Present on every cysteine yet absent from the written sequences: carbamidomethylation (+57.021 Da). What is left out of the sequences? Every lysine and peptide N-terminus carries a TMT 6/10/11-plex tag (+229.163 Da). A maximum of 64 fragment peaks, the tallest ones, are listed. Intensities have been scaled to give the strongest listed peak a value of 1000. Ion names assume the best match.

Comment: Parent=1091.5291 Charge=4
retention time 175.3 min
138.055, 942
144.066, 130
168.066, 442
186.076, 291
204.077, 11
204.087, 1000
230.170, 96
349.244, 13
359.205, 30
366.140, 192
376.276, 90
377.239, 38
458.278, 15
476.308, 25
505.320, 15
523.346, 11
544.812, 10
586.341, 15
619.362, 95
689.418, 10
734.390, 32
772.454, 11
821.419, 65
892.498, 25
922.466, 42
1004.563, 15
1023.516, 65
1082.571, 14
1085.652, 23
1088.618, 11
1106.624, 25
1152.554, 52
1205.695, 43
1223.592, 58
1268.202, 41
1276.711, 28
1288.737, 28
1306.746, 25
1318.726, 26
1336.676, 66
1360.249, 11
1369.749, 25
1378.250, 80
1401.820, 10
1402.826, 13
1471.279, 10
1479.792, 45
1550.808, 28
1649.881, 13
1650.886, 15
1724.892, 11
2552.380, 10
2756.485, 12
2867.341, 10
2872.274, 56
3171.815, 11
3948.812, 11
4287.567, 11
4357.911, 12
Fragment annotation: 376.276 is y1, 505.320 is y2, 619.362 is y3, 734.390 is y4, 821.419 is y5, 922.466 is y6, 1023.516 is y7, 1152.554 is y8, 1223.592 is y9, 1336.676 is y10, 1550.808 is y12, 1649.881 is y13, 377.239 is b1, 476.308 is b2, 689.418 is b4, 772.454 is b5-H2O, 1085.652 is b8-H2O, 349.244 is a1, 138.055 is ox HexNAc fragment, 144.066 is ox HexNAc fragment, 168.066 is ox HexNAc-2H2O, 186.076 is ox HexNAc-H2O, 204.087 is ox HexNAc, 366.140 is ox HexHexNAc, 1276.711 is Y0(2+), 1378.250 is Y1(2+), 1479.792 is Y2(2+), 230.170 is cleaved tag, 1650.886 is y13 isotope
Leading candidate: FVNVTIVTILAETTSDNEK with an N-glycan of about 1810 Da, composition not settled, taking the precursor as the M+1 isotope peak (very likely, 90%)

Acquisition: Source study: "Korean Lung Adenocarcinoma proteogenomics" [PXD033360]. The material is from Homo sapiens. Conditions of this sample: material: lung tissue; clinical group: never-smoker lung adenocarcinoma without EGFR or ALK alteration; extract: tryptic peptides, high-pH reversed-phase fraction, global proteome; fraction: 9. Digestion was done with trypsin. Instrument used: Q Exactive. Fragmentation used: HCD.